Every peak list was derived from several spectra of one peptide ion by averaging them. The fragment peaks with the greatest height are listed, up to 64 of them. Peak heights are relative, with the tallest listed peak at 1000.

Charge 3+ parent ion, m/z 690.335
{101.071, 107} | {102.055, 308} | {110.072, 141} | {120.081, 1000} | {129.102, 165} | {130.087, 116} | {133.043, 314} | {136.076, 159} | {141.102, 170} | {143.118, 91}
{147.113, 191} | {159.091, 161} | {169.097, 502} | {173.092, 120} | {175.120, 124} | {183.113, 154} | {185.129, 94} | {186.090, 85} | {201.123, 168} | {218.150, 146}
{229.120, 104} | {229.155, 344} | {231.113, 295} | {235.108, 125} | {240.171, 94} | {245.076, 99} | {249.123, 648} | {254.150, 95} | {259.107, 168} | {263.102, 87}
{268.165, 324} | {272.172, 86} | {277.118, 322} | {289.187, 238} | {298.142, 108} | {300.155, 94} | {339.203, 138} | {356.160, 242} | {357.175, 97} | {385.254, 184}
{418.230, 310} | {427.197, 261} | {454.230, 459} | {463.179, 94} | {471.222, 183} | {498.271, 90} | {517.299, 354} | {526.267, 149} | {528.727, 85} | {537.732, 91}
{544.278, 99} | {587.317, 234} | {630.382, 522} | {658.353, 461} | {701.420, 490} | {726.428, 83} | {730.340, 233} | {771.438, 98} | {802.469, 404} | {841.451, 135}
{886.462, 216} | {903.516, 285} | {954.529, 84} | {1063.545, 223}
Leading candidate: EFPAVADFEC[+57.0215]TTALVEAAK
Est. probability: 0.99
PTMs: carbamidomethylation on C10
Chemical formula: C92H141N21O31S
Calculated mass: 2067.9823 Da
Matched intensity: 70%
Cleavages seen: 13 of 18
Protein match: Uridine phosphorylase (udp, P12758)
Location: 127-145
Annotation: 102.055 a1 | 120.081 immonium F | 129.102 y1-H2O | 130.087 y1-NH3 | 133.043 immonium C(cam) | 141.102 internal PA-CO | 147.113 y1 | 169.097 internal PA | 173.092 internal TA | 185.129 internal AL | 201.123 y2-NH3 | 218.150 y2 | 229.120 internal VE | 235.108 internal DF-CO | 249.123 a2 | 259.107 b2-H2O | 263.102 internal DF | 268.165 internal PAV | 277.118 b2 | 289.187 y3 | 300.155 internal VEA | 339.203 internal PAVA | 356.160 b3-H2O | 357.175 internal AVAD | 418.230 y4 | 427.197 b4-H2O | 454.230 internal PAVAD | 463.179 internal ADFE | 517.299 y5 | 526.267 b5-H2O | 544.278 b5 | 630.382 y6 | 701.420 y7 | 730.340 b7 | 802.469 y8 | 903.516 y9 | 1063.545 y10

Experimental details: The sample analysed here came from Escherichia coli. Acquired with HCD fragmentation.